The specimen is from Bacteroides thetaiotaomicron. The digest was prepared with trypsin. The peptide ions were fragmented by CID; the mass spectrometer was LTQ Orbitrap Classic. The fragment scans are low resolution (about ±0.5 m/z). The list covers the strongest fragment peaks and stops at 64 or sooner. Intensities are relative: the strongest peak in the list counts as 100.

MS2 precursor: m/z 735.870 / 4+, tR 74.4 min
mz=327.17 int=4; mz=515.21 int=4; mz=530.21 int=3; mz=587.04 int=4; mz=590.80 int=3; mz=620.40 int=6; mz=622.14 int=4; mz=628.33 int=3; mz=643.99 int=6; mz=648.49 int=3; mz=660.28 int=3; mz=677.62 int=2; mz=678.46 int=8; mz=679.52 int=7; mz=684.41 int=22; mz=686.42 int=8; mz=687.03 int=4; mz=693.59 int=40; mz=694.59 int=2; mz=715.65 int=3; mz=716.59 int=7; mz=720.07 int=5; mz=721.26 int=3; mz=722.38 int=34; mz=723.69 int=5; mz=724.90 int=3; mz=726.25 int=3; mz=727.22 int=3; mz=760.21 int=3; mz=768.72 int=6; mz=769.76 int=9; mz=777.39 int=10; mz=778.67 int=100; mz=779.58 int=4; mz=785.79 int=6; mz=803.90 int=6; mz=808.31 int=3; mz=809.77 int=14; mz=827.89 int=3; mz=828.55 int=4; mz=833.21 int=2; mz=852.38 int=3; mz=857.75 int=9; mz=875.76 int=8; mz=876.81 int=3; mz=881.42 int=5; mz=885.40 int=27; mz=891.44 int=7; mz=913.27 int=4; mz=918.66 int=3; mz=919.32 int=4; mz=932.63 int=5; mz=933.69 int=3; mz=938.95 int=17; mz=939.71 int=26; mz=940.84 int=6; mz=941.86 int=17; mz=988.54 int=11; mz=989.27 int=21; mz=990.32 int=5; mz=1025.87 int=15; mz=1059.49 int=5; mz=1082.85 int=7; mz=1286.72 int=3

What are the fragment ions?
620.40	y5+
686.42	y12++
778.67	y14++
885.40	y16++
941.86	y17++
1025.87	y19++
1082.85	y20++
722.38	y20+++
809.77	y22+++
515.21	b5+
678.46	b6+
777.39	b7+
891.44	b8+
988.54	b9+
1059.49	b10+
1286.72	b12+
693.59	b13++
660.28	b6-H2O+
684.41	b13-H2O++ or y19+++
769.76	y14-H2O++ or y14-NH3++

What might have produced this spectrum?
1. GELSQYVNPAINVAIEDGHVTLTENEK, confident

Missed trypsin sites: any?
No.

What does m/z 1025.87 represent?
At m/z 1025.87 the ion is y19++, which denotes the last 19 residues (PAINVAIEDGHVTLTENEK), charge 2+.